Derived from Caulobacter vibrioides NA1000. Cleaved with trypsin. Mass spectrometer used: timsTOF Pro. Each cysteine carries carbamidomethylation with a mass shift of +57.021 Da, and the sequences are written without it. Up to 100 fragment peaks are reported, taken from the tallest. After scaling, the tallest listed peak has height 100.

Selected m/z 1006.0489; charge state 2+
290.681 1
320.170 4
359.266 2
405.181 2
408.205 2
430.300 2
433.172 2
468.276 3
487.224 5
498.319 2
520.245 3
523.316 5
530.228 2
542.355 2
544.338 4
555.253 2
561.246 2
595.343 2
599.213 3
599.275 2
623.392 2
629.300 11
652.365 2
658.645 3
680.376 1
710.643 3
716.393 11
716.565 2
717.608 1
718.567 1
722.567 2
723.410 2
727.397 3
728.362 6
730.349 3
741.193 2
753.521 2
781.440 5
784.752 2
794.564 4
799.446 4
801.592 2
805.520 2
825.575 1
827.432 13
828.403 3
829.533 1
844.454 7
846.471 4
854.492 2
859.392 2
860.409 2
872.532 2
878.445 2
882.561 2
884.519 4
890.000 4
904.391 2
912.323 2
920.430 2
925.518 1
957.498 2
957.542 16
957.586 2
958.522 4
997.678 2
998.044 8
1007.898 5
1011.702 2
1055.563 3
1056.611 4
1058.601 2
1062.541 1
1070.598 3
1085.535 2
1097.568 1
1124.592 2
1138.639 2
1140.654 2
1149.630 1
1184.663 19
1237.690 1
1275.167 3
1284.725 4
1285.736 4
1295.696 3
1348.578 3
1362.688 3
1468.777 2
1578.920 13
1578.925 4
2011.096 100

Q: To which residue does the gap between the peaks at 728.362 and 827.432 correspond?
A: Delta = 99.070; match: valine (V) (residue mass 99.068).

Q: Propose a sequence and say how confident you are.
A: MTAEPVVVQVLQGDNAVLK (high)

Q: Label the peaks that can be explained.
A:
mz,ion
359.266,y3
405.181,a4
430.300,y4
433.172,b4
530.228,b5
544.338,y5
629.300,b6
716.393,y7
728.362,b7
781.440,y15-NH3(2+)
827.432,b8
844.454,y8
854.492,y16(2+)
890.000,y17(2+)
957.542,y9
1056.611,y10
1149.630,b11-H2O
1184.663,y11
1295.696,b12
1578.920,y15
2011.096,parent

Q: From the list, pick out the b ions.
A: b4, b5, b6, b7, b8 and b12.

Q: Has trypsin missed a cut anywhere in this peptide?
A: Zero.

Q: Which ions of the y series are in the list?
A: y3, y4, y5, y7, y8, y9, y10, y11, y15, y16 and y17.

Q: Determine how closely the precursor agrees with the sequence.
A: Error in ppm: +0.6 (calculated m/z 1006.0483).